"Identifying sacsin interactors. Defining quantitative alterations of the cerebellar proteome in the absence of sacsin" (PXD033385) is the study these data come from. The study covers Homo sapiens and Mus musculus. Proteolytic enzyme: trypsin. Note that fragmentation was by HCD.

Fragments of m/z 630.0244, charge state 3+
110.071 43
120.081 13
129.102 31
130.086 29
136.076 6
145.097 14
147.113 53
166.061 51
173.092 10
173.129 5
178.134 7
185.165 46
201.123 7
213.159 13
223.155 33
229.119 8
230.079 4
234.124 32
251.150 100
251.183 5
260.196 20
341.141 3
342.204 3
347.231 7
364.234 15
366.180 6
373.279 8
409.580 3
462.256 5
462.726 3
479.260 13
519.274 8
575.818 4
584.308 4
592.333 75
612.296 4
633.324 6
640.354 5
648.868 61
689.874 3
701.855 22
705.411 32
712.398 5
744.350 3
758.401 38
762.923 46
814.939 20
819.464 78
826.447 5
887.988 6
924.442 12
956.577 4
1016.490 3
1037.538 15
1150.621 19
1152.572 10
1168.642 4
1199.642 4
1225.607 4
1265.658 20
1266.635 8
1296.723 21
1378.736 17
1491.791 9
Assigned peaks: 147.113 (y1), 260.196 (y2), 373.279 (y3), 956.577 (y8), 1296.723 (y11), 648.868 (y11²⁺), 705.411 (y12²⁺), 762.923 (y13²⁺), 819.464 (y14²⁺), 887.988 (y15²⁺), 592.333 (y15³⁺), 251.150 (b2), 364.234 (b3), 479.260 (b4), 758.401 (b13²⁺), 814.939 (b14²⁺), 129.102 (y1-H2O), 130.086 (y1-NH3), 640.354 (y11-NH3²⁺), 223.155 (a2), 201.123 (ID-CO internal), 229.119 (ID internal), 342.204 (IDL internal), 366.180 (HID internal), 110.071 (H immonium)
Hits:
1. IHIDLPNEQARLDILK, almost certain, 99%
Formula: C84H142N24O25
Explained intensity: 64%
Bonds covered: 9 of 15
Protein match: 26S proteasome regulatory subunit 10B (PSMC6, P62333)
Measured neutral mass: 1887.051 Da
Residues whose order the peaks leave open: P6-E8, Q9-D13